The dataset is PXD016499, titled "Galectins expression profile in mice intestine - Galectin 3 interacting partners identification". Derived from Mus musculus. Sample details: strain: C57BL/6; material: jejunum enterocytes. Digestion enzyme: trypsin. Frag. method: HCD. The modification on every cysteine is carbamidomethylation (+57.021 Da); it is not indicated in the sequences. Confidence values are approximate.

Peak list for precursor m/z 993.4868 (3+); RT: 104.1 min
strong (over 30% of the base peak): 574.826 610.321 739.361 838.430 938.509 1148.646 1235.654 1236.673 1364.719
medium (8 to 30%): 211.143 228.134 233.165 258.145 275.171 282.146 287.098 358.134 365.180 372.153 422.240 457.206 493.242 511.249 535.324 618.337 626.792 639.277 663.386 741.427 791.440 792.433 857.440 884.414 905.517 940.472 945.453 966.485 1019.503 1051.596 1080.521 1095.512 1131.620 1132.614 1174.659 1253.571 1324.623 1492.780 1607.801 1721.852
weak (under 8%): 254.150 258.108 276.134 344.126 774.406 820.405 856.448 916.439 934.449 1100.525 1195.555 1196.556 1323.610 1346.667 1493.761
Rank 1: QYPPSTQVEVQNDGAESPIFQQLFQK, probability 0.99
Modifications: none
Precursor mass error: -2.4 ppm
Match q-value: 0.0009
Species: Mus musculus
Residues whose order the peaks leave open: Q1-Q11, G14-A15, Q25-K26
What each peak is: y2 at 275.171 | y3 at 422.240 | y4 at 535.324 | y5 at 663.386 | y6 at 791.440 | y7 at 938.509 | y8 at 1051.596 | y9 at 1148.646 | y9++ at 574.826 | y10++ at 618.337 | y11 at 1364.719 | y13 at 1492.780 | y14 at 1607.801 | y15 at 1721.852 | y2-NH3 at 258.145 | y9-NH3 at 1131.620 | y17-NH3++ at 966.485 | b3-NH3 at 372.153 | b8-NH3 at 884.414 | PI internal at 211.143 | QV internal at 228.134 | GAE internal at 258.108 | FQ internal at 276.134 | PPS internal at 282.146 | NDG internal at 287.098 | QND internal at 358.134 | VQND internal at 457.206 | PPSTQ internal at 511.249 | PPSTQV internal at 610.321